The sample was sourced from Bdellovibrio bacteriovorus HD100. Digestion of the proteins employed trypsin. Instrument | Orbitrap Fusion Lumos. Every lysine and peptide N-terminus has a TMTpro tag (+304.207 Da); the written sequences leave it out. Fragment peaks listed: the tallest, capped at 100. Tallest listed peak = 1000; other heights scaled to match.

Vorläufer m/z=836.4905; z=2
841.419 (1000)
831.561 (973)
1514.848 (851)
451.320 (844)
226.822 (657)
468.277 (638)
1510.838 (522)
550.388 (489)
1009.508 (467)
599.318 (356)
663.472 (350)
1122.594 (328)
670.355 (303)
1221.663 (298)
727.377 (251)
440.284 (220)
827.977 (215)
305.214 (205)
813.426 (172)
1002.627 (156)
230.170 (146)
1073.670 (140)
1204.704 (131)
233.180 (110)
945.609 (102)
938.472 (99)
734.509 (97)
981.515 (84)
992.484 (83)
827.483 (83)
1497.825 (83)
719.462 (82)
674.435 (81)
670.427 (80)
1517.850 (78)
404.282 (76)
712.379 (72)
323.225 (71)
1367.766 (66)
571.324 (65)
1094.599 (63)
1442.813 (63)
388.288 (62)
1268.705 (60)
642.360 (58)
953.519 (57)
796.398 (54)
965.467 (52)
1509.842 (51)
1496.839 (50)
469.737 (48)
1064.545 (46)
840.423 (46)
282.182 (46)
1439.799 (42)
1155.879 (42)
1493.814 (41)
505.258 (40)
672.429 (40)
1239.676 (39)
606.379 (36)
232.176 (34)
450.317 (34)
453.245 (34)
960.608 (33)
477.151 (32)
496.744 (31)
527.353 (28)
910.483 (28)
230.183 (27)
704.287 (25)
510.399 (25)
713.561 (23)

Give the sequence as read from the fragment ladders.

Precursor at m/z 836.4905 and 2+, hence neutral mass 1670.966 Da.

Stepping through the y ions from the C-terminus, beginning from water plus a proton (19.018):
y1 451.320: +432.302 = K(+304.21)
y2 550.388: +99.068 = V
y3 663.472: +113.084 = L/I
y4 734.509: +71.037 = A
y5 831.561: +97.052 = P
y6 945.609: +114.048 = N
y7 1002.627: +57.018 = G
y8 1073.670: +71.043 = A
y9 1204.704: +131.034 = M
From the last y ion to the intact peptide (MH+): 467.27 = Y with the terminal +304.21

b series from the N-terminal end, starting value H+ (1.007):
b1 468.277: +467.270 = Y with the terminal +304.21
b2 599.318: +131.041 = M
b3 670.355: +71.037 = A
b4 727.377: +57.022 = G
b5 841.419: +114.042 = N
b6 938.472: +97.053 = P
b7 1009.508: +71.036 = A
b8 1122.594: +113.086 = L/I
b9 1221.663: +99.069 = V
From the final b ion to the full peptide (MH+, water subtracted): 432.30 = K(+304.21)

Record: peptide YMAGNPALVK, matched; mass 1670.967 Da, calculated. The mass differences alone cannot distinguish L from I.

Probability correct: 99%
Ions assigned: 841.42 -> b5 | 831.56 -> y5 | 451.32 -> y1 | 468.28 -> b1 | 550.39 -> y2 | 1009.51 -> b7 | 599.32 -> b2 | 663.47 -> y3 | 1122.59 -> b8 | 670.36 -> b3 | 1221.66 -> b9 | 727.38 -> b4 | 440.28 -> a1 | 827.98 -> parent-17^2 | 305.21 -> tag ion | 813.43 -> a5 | 1002.63 -> y7 | 1073.67 -> y8 | 1204.70 -> y9 | 945.61 -> y6 | 938.47 -> b6 | 734.51 -> y4 | 981.52 -> a7 | 992.48 -> b7-17 | 827.48 -> parent-18^2 | 571.32 -> a2 | 1094.60 -> a8 | 642.36 -> a3 | 282.18 -> int PAL | 910.48 -> a6